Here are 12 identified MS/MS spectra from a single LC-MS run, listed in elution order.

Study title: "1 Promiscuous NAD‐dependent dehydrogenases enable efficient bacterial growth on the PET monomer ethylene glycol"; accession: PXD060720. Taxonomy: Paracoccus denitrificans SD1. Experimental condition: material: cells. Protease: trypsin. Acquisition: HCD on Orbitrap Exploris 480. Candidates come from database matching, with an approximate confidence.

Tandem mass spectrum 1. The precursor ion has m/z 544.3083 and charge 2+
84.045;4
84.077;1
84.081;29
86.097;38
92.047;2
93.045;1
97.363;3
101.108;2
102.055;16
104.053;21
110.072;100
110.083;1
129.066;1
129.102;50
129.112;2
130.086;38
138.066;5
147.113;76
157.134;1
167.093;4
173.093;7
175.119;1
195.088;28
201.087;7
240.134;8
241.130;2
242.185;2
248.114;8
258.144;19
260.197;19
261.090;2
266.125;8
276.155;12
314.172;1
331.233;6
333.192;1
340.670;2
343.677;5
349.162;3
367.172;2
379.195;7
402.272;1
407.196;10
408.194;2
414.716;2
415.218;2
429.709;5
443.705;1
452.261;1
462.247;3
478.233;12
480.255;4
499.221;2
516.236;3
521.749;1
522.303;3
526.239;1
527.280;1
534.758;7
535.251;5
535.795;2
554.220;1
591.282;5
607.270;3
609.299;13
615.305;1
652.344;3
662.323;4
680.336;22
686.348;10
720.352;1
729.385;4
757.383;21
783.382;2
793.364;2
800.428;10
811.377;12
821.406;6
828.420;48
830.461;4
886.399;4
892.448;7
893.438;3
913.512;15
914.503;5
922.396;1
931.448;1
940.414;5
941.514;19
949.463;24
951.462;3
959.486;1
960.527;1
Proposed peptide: TREEVAAALK (confidence 0.99)
Share of listed intensity explained: 50%
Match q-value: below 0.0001
What each peak is:
84.05 imm E-H2O
84.08 imm K-NH3
86.10 imm L/I
101.11 imm K
102.06 imm E
129.10 y1-H2O
129.11 imm R
130.09 y1-NH3
147.11 y1
241.13 b2-NH3
242.19 y2-H2O
260.20 y2
331.23 y3
343.68 b6(2+)
379.20 b7(2+)
402.27 y4
414.72 b8(2+)
462.25 b9-H2O(2+)
516.24 b4
535.80 prec-NH3(2+)
615.31 b5
686.35 b6
729.39 a7
757.38 b7
800.43 a8
828.42 b8
830.46 y8
913.51 a9
941.51 b9
Likely co-fragmented peptide: HGATLEAMEK, charge 2, m/z 543.77; its peaks: b2 195.09, b3 266.13, y2 276.16, b4 367.17, y3 407.20, y4 478.23, b5 480.26, b6 609.30, b7 680.34, b8 811.38, y7 821.41, y8 892.45, b9 940.41, y9 949.46

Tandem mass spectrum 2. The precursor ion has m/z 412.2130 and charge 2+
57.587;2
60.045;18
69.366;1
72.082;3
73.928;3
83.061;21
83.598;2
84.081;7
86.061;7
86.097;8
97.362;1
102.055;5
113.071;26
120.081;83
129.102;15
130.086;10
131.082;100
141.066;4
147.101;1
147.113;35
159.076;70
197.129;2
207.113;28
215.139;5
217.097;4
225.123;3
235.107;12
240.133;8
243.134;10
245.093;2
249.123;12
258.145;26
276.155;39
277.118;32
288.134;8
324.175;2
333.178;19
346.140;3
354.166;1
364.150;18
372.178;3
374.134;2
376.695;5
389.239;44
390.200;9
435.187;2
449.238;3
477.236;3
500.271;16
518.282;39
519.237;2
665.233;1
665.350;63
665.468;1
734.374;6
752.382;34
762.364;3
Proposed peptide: ASFEIEK (confidence 0.99)
Share of listed intensity explained: 90%
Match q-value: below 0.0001
What each peak is:
60.05 imm S
84.08 imm K-NH3
86.10 imm L/I
102.06 imm E
120.08 imm F
129.10 y1-H2O
130.09 y1-NH3
131.08 a2
141.07 b2-H2O
147.11 y1
159.08 b2
207.11 int(SF-CO)
215.14 int(EI-CO)
217.10 int(SF-H2O)
225.12 int(EI-H2O)
235.11 int(SF)
243.13 int(EI)
249.12 int(FE-CO)
258.15 y2-H2O
276.16 y2
277.12 int(FE)
288.13 b3-H2O
324.18 y5-H2O(2+)
333.18 y5(2+)
346.14 int(SFE-H2O)
354.17 int(EIE-H2O)
364.15 int(SFE)
372.18 int(EIE)
376.70 y6(2+)
389.24 y3
390.20 int(FEI)
435.19 b4
477.24 int(SFEI)
500.27 y4-H2O
518.28 y4
665.35 y5
734.37 y6-H2O
752.38 y6

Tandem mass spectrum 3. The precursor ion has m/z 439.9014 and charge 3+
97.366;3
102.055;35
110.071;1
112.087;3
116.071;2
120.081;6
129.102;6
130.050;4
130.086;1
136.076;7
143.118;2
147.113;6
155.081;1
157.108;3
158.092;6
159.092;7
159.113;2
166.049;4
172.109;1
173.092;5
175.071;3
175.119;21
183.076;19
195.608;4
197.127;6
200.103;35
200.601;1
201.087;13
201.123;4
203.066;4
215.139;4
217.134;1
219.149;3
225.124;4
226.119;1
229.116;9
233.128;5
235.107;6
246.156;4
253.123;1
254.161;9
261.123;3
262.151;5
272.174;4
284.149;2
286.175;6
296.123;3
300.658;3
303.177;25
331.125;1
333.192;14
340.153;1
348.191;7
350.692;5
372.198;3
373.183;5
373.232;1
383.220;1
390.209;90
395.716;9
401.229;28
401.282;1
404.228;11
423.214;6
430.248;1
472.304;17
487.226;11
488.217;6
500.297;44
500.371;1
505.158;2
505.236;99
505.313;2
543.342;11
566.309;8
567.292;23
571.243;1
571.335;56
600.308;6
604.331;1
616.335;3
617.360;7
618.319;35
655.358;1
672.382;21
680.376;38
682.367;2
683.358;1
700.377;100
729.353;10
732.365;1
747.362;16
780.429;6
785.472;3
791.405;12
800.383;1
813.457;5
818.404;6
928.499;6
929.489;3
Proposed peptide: RPFVAELDSGAR (confidence 0.99)
Share of listed intensity explained: 71%
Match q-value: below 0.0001
What each peak is:
102.06 imm E
112.09 imm R-NH3
120.08 imm F
157.11 y1-H2O
158.09 y1-NH3
173.09 int(AE-CO)
175.07 int(DS-CO)
175.12 y1
183.08 int(AE-H2O)
195.61 y4(2+)
201.09 int(AE)
201.12 int(LD-CO)
203.07 int(DS)
229.12 int(LD)
246.16 y2
253.12 y5(2+)
254.16 b2
300.66 y6-H2O(2+)
303.18 y3
331.13 int(DSGA)
350.69 b6(2+)
372.20 y4-H2O
373.18 y4-NH3
373.23 a3
383.22 b3-H2O
390.21 y4
401.23 b3
472.30 a4
487.23 y5-H2O
500.30 b4
505.24 y5
543.34 a5
571.34 b5
600.31 y6-H2O
618.32 y6
672.38 a6
682.37 b6-H2O
700.38 b6
729.35 y7-H2O
747.36 y7
800.38 y8-H2O
813.46 b7
818.40 y8

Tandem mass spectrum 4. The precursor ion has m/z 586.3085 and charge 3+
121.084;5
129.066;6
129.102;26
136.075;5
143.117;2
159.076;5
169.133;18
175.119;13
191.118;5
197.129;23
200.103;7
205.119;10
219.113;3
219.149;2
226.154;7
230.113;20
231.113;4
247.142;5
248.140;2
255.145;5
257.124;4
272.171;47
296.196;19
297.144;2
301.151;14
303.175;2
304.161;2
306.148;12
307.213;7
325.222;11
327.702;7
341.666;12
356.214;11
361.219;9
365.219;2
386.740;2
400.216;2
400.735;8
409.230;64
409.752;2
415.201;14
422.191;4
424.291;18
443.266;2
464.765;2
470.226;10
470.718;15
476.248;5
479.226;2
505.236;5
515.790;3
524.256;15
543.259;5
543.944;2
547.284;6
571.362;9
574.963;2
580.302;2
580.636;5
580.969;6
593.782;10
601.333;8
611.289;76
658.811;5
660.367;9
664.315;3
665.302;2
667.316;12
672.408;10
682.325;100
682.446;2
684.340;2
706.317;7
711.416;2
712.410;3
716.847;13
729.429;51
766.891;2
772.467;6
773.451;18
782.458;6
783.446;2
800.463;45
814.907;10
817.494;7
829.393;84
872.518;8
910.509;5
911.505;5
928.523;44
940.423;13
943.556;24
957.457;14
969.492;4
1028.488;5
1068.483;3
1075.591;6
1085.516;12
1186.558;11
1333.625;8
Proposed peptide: KPVVFTGAQFASDHPR (confidence 0.99)
Share of listed intensity explained: 83%
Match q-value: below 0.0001
What each peak is:
129.07 int(GA)
159.08 int(TG)
169.13 int(PV-CO)
175.12 y1
191.12 int(FA-CO)
197.13 int(PV)
200.10 int(AQ)
205.12 y3(2+)
219.11 int(FA)
219.15 int(VF-CO)
226.15 b2
230.11 int(TGA)
247.14 int(VF)
255.15 y2-NH3
257.12 int(GAQ)
272.17 y2
296.20 int(PVV)
297.14 y5-H2O(2+)
306.15 y5(2+)
307.21 b3-H2O
325.22 b3
327.70 b6-H2O(2+)
341.67 y6(2+)
356.21 b7-H2O(2+)
365.22 b7(2+)
400.74 b8(2+)
409.23 y3
415.20 y7(2+)
424.29 b4
443.27 int(PVVF)
464.77 b9(2+)
470.23 y8-H2O(2+)
470.72 y8-NH3(2+)
479.23 y8(2+)
524.26 y4
543.26 y10(2+)
571.36 b5
580.30 prec-H2O(3+)
580.64 prec-NH3(3+)
580.97 prec-NH3(3+) M+1
593.78 y11(2+)
601.33 int(PVVFTG)
611.29 y5
664.32 y6-H2O
665.30 y6-NH3
667.32 y12(2+)
672.41 b6
682.33 y6
711.42 b7-H2O
716.85 y13(2+)
729.43 b7
772.47 a8
782.46 b8-H2O
800.46 b8
814.91 y15(2+)
829.39 y7
910.51 b9-H2O
911.51 b9-NH3
928.52 b9
940.42 y8-NH3
957.46 y8
1028.49 y9
1068.48 y10-NH3
1075.59 b10
1085.52 y10
1186.56 y11
1333.63 y12

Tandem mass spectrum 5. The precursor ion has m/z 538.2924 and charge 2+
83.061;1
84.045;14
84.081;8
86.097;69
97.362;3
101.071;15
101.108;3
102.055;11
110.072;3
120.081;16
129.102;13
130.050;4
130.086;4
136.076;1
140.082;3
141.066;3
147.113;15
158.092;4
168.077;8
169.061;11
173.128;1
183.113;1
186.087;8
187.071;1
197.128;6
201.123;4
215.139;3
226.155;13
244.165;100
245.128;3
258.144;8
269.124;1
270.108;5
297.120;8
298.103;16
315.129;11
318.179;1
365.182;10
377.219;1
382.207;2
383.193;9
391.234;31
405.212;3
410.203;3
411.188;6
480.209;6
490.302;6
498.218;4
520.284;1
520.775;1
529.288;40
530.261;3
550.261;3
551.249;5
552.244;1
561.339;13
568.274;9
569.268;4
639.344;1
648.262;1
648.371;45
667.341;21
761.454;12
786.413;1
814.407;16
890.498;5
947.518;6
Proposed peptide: QGEISAVFPK (confidence 0.99)
Share of listed intensity explained: 87%
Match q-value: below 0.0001
What each peak is:
84.05 imm E-H2O
84.08 imm K-NH3
86.10 imm L/I
101.07 a1
101.11 imm K
102.06 imm E
120.08 imm F
129.10 y1-H2O
130.09 y1-NH3
147.11 y1
158.09 a2
168.08 b2-H2O
169.06 b2-NH3
173.13 int(IS-CO)
183.11 int(IS-H2O)
186.09 b2
187.07 int(GE)
201.12 int(IS)
226.16 y2-H2O
244.17 y2
245.13 int(FP)
258.14 int(SAV)
297.12 b3-H2O
298.10 b3-NH3
315.13 b3
318.18 int(AVF)
391.23 y3
405.21 int(SAVF)
410.20 b4-H2O
411.19 b4-NH3
490.30 y4
498.22 b5-NH3
529.29 prec-H2O(2+)
561.34 y5
568.27 b6-H2O
648.37 y6
667.34 b7-H2O
761.45 y7
814.41 b8-H2O
890.50 y8
947.52 y9

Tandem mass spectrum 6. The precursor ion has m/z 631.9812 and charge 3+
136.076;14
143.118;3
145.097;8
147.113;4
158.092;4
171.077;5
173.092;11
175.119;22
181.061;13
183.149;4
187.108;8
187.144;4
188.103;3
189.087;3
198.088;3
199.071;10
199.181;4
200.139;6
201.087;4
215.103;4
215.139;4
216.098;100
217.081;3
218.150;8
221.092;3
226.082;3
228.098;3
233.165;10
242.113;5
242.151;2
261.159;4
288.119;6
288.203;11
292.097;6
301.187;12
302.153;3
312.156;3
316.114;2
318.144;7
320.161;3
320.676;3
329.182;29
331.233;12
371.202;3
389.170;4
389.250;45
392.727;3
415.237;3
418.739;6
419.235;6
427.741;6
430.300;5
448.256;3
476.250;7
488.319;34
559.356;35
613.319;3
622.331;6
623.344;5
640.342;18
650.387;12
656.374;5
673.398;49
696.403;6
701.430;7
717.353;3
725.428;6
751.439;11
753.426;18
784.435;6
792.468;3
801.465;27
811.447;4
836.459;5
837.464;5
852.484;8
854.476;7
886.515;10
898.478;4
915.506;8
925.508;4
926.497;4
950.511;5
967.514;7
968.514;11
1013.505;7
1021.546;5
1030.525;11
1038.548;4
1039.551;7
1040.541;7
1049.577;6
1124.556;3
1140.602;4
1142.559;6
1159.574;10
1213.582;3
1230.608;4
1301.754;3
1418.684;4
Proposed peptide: SQIFSTAEDNQNAVTIR (confidence 0.99)
Share of listed intensity explained: 56%
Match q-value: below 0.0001
What each peak is:
145.10 int(TA-CO)
158.09 y1-NH3
171.08 int(ST-H2O)
173.09 int(TA)
175.12 y1
187.14 int(TI-CO)
188.10 a2
189.09 int(ST)
198.09 b2-H2O
199.07 b2-NH3
201.09 int(AE)
215.14 int(TI)
216.10 b2
233.17 int(IF-CO)
242.15 int(QI)
261.16 int(IF)
288.20 y2
301.19 a3
312.16 b3-NH3
316.11 int(AED)
329.18 b3
389.25 y3
448.26 a4
476.25 b4
488.32 y4
559.36 y5
656.37 y6-NH3
673.40 y6
717.35 b7-H2O
784.44 y7-NH3
898.48 y8-NH3
915.51 y8
1013.51 y9-NH3
1030.53 y9
1159.57 y10
1213.58 y11-NH3
1230.61 y11
1418.68 y13
Likely co-fragmented peptide: VDRPATITADTTGYVLAK, charge 3, m/z 631.34; its peaks: y1 147.11, b2 215.10, y2 218.15, y3 331.23, b3 371.20, y4 430.30, b6 640.34, y6 650.39, y7 751.44, b7 753.43, y8 852.48, b8 854.48, b9 925.51, y9 967.51, y10 1038.55, b10 1040.54

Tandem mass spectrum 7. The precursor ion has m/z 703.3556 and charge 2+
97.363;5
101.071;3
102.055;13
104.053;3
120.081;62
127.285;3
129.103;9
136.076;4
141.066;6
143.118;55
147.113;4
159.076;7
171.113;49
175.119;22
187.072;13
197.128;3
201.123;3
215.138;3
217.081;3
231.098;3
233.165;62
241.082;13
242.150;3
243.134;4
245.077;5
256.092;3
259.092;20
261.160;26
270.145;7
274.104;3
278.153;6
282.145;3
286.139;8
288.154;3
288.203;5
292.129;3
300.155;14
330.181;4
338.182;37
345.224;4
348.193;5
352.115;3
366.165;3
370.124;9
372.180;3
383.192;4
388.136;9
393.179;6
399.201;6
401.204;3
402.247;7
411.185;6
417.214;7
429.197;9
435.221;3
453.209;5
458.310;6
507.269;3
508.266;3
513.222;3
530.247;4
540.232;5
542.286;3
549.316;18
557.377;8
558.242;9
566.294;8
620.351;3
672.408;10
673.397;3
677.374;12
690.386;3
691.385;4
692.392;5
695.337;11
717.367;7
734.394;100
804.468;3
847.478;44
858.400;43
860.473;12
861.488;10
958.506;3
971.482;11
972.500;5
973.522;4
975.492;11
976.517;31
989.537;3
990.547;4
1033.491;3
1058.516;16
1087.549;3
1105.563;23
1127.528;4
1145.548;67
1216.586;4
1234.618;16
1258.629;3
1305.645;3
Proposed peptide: FLSSIYEIDYR (confidence 0.99)
Share of listed intensity explained: 37%
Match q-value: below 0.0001
What each peak is:
102.06 imm E
120.08 imm F
136.08 imm Y
175.12 y1
233.17 a2
261.16 b2
270.15 int(LSS-H2O)
288.15 int(LSS)
330.18 b3-H2O
338.18 y2
348.19 b3
417.21 b4-H2O
435.22 b4
453.21 y3
566.29 y4
695.34 y5
858.40 y6
971.48 y7
1058.52 y8
1127.53 y9-H2O
1145.55 y9
1258.63 y10
Likely co-fragmented peptide: GLEEEIGQFNIR, charge 2, m/z 702.86; its peaks: b2 171.11, y2 288.20, b3 300.16, y3 402.25, b4 429.20, y4 549.32, b5 558.24, y5 677.37, y6 734.39, y7 847.48, y8 976.52, y9 1105.56

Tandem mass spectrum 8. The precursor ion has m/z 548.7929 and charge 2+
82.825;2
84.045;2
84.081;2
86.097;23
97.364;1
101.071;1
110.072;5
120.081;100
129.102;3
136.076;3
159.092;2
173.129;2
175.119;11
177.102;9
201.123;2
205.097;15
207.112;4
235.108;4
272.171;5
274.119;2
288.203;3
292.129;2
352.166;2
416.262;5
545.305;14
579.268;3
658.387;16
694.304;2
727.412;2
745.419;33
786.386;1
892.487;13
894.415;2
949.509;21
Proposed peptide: FGFSLEQIR (confidence 0.99)
Share of listed intensity explained: 91%
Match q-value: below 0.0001
What each peak is:
84.05 imm E-H2O
86.10 imm L/I
101.07 imm Q
120.08 imm F
173.13 int(SL-CO)
175.12 y1
177.10 a2
201.12 int(SL)
205.10 b2
207.11 int(FS-CO)
235.11 int(FS)
274.12 int(GFS-H2O)
288.20 y2
292.13 int(GFS)
352.17 b3
416.26 y3
545.31 y4
658.39 y5
727.41 y6-H2O
745.42 y6
892.49 y7
949.51 y8

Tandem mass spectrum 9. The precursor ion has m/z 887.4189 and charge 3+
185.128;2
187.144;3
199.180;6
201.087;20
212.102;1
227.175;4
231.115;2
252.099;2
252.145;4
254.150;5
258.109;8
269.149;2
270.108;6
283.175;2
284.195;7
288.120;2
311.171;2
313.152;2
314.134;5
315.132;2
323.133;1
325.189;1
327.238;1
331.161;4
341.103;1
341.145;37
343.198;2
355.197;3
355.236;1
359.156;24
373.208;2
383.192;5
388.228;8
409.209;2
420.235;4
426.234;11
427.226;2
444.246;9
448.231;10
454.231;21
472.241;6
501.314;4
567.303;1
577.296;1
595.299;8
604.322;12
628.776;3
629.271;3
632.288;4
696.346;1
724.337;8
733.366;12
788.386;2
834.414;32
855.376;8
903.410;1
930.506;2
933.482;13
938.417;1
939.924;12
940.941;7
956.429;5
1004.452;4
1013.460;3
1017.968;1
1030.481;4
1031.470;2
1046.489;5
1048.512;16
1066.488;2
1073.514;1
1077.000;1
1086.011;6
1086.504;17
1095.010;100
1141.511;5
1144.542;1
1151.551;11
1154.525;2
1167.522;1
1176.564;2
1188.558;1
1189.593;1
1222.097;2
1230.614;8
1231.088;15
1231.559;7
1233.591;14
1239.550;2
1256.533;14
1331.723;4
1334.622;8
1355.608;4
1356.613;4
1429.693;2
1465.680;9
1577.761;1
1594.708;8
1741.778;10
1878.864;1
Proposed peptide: AEGTIPGGVHFEMTGQDVTECIGGVR (confidence 0.90)
What each peak is:
201.09 b2
212.10 int(PGG)
258.11 b3
270.11 int(EGT-H2O)
288.12 int(EGT)
311.17 int(PGGV)
325.19 int(IPGG)
331.16 a4
341.15 b4-H2O
359.16 b4
388.23 y4
444.25 a5
448.23 int(PGGVH)
454.23 b5-H2O
472.24 b5
501.31 y5
595.30 int(PGGVHF)
604.32 y6
724.34 y14-H2O(2+)
733.37 y7
834.41 y8
855.38 b17-H2O(2+)
933.48 y9
939.92 y17(2+)
1017.97 y19(2+)
1030.48 y10-H2O
1031.47 y10-NH3
1046.49 y20(2+)
1048.51 y10
1086.01 y21-H2O(2+)
1086.50 y21-NH3(2+)
1095.01 y21(2+)
1151.55 y22(2+)
1176.56 y11
1233.59 y12
1334.62 y13
1465.68 y14
1594.71 y15
1741.78 y16
1878.86 y17

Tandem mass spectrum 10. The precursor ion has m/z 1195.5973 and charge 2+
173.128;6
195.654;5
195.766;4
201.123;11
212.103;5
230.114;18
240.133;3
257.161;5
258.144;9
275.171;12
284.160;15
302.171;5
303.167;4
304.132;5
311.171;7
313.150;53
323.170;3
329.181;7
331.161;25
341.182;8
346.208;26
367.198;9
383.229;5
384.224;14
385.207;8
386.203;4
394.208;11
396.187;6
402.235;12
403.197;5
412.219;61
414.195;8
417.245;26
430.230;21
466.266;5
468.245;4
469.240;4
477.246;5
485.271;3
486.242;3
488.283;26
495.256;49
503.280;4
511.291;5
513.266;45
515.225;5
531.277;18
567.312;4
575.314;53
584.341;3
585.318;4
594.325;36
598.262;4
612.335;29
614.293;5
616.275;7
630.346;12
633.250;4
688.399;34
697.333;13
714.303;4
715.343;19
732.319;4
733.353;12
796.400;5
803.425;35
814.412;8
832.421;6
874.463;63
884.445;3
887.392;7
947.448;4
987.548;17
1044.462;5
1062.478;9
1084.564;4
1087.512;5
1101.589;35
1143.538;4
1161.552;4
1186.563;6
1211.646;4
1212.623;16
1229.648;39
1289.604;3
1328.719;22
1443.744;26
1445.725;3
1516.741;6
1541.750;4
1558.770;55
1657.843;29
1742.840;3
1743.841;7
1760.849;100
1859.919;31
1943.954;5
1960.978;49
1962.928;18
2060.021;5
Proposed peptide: TGATVTVCVDDVQNIADLSAAAQK (confidence 0.90)
What each peak is:
173.13 int(TV-CO)
201.12 int(TV)
212.10 b3-H2O
230.11 b3
257.16 y2-H2O
258.14 y2-NH3
275.17 y2
284.16 int(TVT-H2O)
302.17 int(TVT)
303.17 a4
304.13 int(TVC)
313.15 b4-H2O
329.18 y3-NH3
331.16 b4
346.21 y3
402.24 a5
412.22 b5-H2O
414.20 int(NIAD)
417.25 y4
430.23 b5
488.28 y5
503.28 a6
513.27 b6-H2O
531.28 b6
575.31 y6
612.34 b7-H2O
630.35 b7
688.40 y7
715.34 b8-H2O
733.35 b8
803.43 y8
814.41 b9-H2O
832.42 b9
874.46 y9
947.45 b10
987.55 y10
1044.46 b11-H2O
1062.48 b11
1084.56 y11-NH3
1101.59 y11
1143.54 b12-H2O
1161.55 b12
1211.65 y12-H2O
1212.62 y12-NH3
1229.65 y12
1289.60 b13
1328.72 y13
1443.74 y14
1516.74 b15
1541.75 y15-NH3
1558.77 y15
1657.84 y16
1742.84 y17-H2O
1760.85 y17
1859.92 y18
1943.95 y19-NH3
1960.98 y19
2060.02 y20

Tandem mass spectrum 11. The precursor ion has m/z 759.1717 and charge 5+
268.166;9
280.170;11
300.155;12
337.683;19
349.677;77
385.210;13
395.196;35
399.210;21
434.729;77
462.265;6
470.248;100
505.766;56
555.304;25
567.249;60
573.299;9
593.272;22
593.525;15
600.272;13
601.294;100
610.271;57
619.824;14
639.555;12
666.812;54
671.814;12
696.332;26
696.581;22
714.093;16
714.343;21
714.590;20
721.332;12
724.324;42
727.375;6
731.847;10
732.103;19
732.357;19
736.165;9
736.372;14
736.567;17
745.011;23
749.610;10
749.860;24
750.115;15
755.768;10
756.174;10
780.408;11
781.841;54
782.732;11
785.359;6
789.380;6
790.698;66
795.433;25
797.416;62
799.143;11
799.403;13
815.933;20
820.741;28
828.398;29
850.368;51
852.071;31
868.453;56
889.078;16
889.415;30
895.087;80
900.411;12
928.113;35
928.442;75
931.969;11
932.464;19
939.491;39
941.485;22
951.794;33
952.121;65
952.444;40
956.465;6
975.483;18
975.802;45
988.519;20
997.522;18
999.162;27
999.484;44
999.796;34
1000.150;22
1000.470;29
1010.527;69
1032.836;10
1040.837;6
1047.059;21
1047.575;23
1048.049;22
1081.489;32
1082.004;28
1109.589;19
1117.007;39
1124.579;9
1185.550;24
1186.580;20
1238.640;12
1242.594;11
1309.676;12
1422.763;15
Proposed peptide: DRESLPVAAAVEALHAYSLVHDDLPSMDDDDLRR (confidence 0.99)
Share of listed intensity explained: 70%
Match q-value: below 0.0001
What each peak is:
268.17 int(PVA)
280.17 y4(2+)
300.16 int(AVE)
337.68 y5(2+)
349.68 b6(2+)
395.20 y6(2+)
399.21 b7(2+)
434.73 b8(2+)
470.25 b9(2+)
505.77 b10(2+)
555.30 b11(2+)
567.25 y14(3+)
573.30 a5
600.27 y15(3+)
601.29 b5
610.27 y10(2+)
619.82 b12(2+)
666.81 y11(2+)
721.33 y18(3+)
724.32 y12(2+)
736.17 y33(5+)
736.37 y33(5+) M+1
736.57 y33(5+) M+2
745.01 y19(3+)
755.77 prec-NH3(5+)
780.41 b15(2+)
781.84 y13(2+)
789.38 y6
790.70 y20(3+)
797.42 b7
815.93 b16(2+)
820.74 b23(3+)
828.40 y21(3+)
850.37 y14(2+)
852.07 y22(3+)
868.45 b8
895.09 y23(3+)
928.11 y24(3+)
928.44 y24(3+) M+1
931.97 b18-H2O(2+)
932.46 b18-NH3(2+)
939.49 b9
951.79 y25(3+)
952.12 y25(3+) M+1
988.52 b19-H2O(2+)
997.52 b19(2+)
1010.53 b10
1047.06 b20(2+)
1081.49 y18(2+)
1109.59 b11
1117.01 y19(2+)
1185.55 y20(2+)
1238.64 b12
1309.68 b13
1422.76 b14

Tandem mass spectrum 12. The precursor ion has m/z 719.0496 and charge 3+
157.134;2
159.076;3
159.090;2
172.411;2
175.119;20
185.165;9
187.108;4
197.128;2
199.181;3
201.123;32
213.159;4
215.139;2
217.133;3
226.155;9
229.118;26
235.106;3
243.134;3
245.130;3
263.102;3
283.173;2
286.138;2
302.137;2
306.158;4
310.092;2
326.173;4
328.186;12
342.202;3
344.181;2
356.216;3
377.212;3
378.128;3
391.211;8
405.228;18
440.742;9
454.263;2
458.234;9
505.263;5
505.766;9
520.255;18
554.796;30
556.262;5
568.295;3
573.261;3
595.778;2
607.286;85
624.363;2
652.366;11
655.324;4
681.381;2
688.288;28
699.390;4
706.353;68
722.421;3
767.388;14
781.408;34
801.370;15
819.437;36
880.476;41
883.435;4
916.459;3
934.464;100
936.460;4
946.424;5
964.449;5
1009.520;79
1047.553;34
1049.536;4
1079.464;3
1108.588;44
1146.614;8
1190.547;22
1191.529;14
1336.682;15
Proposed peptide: DLPKPTDLEVIDLVSDVMR (confidence 0.99)
Share of listed intensity explained: 77%
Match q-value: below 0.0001
What each peak is:
175.12 y1
185.17 int(VI-CO)
187.11 int(VS)
201.12 a2
213.16 int(VI)
215.14 int(LE-CO)
226.16 int(PK)
229.12 b2
243.13 int(LE)
302.14 int(VSD)
306.16 y2
326.17 b3
328.19 int(VID)
342.20 int(LEV)
405.23 y3
440.74 b8(2+)
454.26 b4
505.26 b9(2+)
520.26 y4
554.80 b10(2+)
556.26 int(PTDLE)
607.29 y5
652.37 b6
706.35 y6
767.39 b7
819.44 y7
880.48 b8
916.46 y8-H2O
934.46 y8
1009.52 b9
1047.55 y9
1108.59 b10
1146.61 y10
1336.68 b12